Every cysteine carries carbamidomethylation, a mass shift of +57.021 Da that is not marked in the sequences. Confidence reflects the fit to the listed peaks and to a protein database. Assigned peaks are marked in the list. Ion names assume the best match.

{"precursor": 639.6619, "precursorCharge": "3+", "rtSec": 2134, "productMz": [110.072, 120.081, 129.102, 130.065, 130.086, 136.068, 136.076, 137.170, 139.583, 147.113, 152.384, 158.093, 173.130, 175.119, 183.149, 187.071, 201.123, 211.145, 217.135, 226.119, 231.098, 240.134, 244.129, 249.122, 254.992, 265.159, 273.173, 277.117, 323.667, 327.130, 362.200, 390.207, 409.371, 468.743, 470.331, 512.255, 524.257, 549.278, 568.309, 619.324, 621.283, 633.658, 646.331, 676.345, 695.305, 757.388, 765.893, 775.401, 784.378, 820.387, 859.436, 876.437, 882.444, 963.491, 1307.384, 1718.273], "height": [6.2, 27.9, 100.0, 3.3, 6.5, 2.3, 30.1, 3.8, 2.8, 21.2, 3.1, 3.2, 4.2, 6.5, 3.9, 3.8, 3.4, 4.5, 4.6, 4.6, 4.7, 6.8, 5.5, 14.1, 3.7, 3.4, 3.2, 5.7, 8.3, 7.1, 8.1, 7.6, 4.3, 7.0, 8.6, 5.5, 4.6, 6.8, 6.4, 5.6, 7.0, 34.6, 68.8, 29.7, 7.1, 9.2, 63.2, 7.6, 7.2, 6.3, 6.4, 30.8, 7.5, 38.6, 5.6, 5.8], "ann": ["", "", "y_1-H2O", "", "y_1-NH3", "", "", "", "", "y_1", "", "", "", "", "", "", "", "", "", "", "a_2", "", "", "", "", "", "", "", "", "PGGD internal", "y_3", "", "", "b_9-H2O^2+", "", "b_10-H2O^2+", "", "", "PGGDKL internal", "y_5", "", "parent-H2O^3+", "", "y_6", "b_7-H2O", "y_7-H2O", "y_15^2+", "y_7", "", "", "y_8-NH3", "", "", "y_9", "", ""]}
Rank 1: EEKPGGDKLSTVGWASQK
Posterior probability: 90%
Modifications: none
Chemical formula: C83H133N23O29
Calculated monoisotopic mass: 1915.9640 Da
Precursor mass error: -0.0 ppm
Protein match: Denticleless protein homolog (DTL, Q9NZJ0)
Protein's organism: Homo sapiens
Order not fixed by the main ion series: E1-K3, P4-L9, S10-T11, W14-A15, S16-Q17

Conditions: The sample derives from Homo sapiens. Fragmentation was carried out by HCD.